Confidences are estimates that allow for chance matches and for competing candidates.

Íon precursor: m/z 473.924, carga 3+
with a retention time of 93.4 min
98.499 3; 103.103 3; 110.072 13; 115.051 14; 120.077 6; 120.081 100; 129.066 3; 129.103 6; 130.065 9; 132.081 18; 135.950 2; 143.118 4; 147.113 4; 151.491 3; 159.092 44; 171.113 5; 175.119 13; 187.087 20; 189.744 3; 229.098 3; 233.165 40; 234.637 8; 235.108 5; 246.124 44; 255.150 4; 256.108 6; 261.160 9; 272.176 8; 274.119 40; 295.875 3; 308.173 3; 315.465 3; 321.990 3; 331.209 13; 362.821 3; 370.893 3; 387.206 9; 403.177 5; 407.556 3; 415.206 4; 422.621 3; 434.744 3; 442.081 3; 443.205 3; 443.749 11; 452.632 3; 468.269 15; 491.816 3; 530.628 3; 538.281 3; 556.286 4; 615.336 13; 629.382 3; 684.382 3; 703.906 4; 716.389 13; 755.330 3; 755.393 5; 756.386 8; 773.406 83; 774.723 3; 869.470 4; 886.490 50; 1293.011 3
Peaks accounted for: 175.119 is y1 +R | 331.209 is y3 +GV | 468.269 is y4 +H | 234.637 is y4^2 | 615.336 is y5 +F | 308.173 is y5^2 | 716.389 is y6 +T | 773.406 is y7 +G | 387.206 is y7^2 | 886.490 is y8 +L | 443.749 is y8^2 | 261.160 is b2 +IF | 755.393 is y7-18 | 756.386 is y7-17 | 869.470 is y8-17 | 434.744 is y8-18^2 | 233.165 is a2 | 143.118 is LG-28 internal | 171.113 is LG internal | 235.108 is FS internal | 246.124 is SW-28 internal | 256.108 is SW-18 internal | 274.119 is SW internal | 443.205 is GTFH internal | 110.072 is immonium H | 120.081 is immonium F | 159.092 is immonium W
Best hit: IFSWLGTFHGVR
Confidence: 99%
Chemical formula: C69H98N18O15
Theoretical neutral mass: 1418.7459 Da
Bonds covered: 8 of 11
Protein: Cytochrome c oxidase subunit 1 (COX1, D6R2R3)
Residues: 297-308
Measured neutral mass: 1418.750 Da
Stretches of unproven order: I1-F2, S3-W4, G10-V11

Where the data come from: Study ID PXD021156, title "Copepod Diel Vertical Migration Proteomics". Species sampled: Pleuromamma xiphias. Conditions of this sample: material: whole body (single copepod); setting: open ocean, subtropical Atlantic, plankton tow. The digestion used trypsin. Run on Q Exactive, fragmented with HCD.